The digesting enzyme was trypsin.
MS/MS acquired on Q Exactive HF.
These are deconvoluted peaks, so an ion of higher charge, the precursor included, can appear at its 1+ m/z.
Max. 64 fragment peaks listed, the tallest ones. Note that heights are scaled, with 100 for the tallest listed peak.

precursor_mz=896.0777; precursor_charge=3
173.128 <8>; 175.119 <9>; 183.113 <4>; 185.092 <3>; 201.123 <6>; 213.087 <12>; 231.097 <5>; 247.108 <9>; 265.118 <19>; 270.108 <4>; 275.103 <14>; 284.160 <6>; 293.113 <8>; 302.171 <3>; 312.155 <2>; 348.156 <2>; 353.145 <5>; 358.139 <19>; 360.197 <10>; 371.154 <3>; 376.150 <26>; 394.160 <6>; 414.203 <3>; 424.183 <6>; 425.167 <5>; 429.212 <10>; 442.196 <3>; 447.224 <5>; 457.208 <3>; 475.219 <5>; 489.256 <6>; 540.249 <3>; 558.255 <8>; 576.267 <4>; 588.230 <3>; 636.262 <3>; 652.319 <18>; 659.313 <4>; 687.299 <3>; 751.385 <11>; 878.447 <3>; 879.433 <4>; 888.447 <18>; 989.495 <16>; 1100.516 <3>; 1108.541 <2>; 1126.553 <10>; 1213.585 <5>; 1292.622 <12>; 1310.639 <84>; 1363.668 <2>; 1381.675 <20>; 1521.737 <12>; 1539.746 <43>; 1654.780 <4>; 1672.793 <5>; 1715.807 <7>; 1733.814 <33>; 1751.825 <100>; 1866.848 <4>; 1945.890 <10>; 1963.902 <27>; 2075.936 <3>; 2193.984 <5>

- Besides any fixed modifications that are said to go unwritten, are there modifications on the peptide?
  Negative.

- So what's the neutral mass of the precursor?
  From (m/z − 1.00728) × 3 we get 2685.211 Da.

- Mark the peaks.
  175.119: y1; 489.256: y3; 652.319: y4; 751.385: y5; 888.447: y6; 989.495: y7; 1126.553: y8; 1213.585: y9; 1310.639: y10; 1381.675: y11; 1539.746: y13; 1654.780: y14; 1751.825: y15; 1866.848: y16; 1963.902: y17; 2193.984: y19; 293.113: b2; 394.160: b3; 1108.541: y8-H2O; 1292.622: y10-H2O; 1363.668: y11-H2O; 1521.737: y13-H2O; 1733.814: y15-H2O; 1945.890: y17-H2O; 2075.936: y18-NH3; 275.103: b2-H2O; 376.150: b3-H2O; 475.219: b4-H2O; 576.267: b5-H2O; 265.118: a2; 173.128: int(TV-CO); 183.113: int(TV-H2O); 185.092: int(PS); 201.123: int(TV); 213.087: int(PD); 231.097: int(TE); 270.108: int(PDG); 284.160: int(TVT-H2O); 302.171: int(TVT); 371.154: int(PDGT); 425.167: int(PDPD); 442.196: int(PDGTA)

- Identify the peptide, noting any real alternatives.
  EYTVTEPDPDGTAPSHTHVYQWR 99%

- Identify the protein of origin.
  Nidogen-1 (LOC100766031, A0A8C2LYQ4), residues 587 to 609; the same sequence is also encoded elsewhere (other genes: 1).

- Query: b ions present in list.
  b2 and b3.

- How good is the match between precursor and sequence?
  Theory gives m/z 896.0771; the error is then +0.6 ppm.